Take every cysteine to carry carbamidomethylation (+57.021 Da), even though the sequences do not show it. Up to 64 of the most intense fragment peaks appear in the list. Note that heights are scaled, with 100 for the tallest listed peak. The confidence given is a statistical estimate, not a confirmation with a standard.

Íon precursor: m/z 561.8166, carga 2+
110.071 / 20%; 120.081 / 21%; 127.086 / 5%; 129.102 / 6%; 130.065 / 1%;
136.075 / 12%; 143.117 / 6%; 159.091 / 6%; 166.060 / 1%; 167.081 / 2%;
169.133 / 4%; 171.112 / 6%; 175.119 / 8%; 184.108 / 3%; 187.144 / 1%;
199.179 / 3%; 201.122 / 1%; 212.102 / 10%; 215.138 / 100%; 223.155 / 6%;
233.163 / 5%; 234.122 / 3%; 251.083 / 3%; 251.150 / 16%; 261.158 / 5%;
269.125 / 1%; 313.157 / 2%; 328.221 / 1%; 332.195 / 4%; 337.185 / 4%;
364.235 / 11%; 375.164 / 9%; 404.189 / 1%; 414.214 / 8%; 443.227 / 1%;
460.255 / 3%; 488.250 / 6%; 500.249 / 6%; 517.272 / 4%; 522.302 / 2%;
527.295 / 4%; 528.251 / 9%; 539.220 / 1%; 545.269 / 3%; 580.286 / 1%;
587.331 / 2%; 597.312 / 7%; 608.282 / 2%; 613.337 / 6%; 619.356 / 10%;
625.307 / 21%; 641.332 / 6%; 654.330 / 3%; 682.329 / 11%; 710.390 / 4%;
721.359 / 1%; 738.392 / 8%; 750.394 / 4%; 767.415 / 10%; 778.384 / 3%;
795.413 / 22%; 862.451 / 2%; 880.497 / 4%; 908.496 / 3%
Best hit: LGPNYLHIPV
Est. probability: 40%
Lower-ranked matches: none
Observed mass: 1121.619 Da
Peak identities: 110.071 -> immonium H, 136.075 -> immonium Y, 143.117 -> a2, 171.112 -> b2, 184.108 -> PN-28 internal, 212.102 -> PN internal, 215.138 -> y2, 223.155 -> LH-28 internal, 251.150 -> LH internal, 269.125 -> GPN internal, 328.221 -> y3, 364.235 -> LHI internal, 375.164 -> PNY internal, 414.214 -> YLH internal, 488.250 -> PNYL internal, 517.272 -> a5, 527.295 -> YLHI internal, 528.251 -> NYLH internal, 545.269 -> b5, 625.307 -> PNYLH internal, 641.332 -> b6-17, 738.392 -> PNYLHI internal, 767.415 -> a7, 778.384 -> b7-17, 795.413 -> b7, 880.497 -> a8, 908.496 -> b8

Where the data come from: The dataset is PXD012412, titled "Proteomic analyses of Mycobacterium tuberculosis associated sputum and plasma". Species listed for the study: Mycobacterium tuberculosis and Homo sapiens. Sample details: extract: FASP tryptic digest. Protease used: trypsin. MS instrument: Q Exactive | fragmentation: HCD.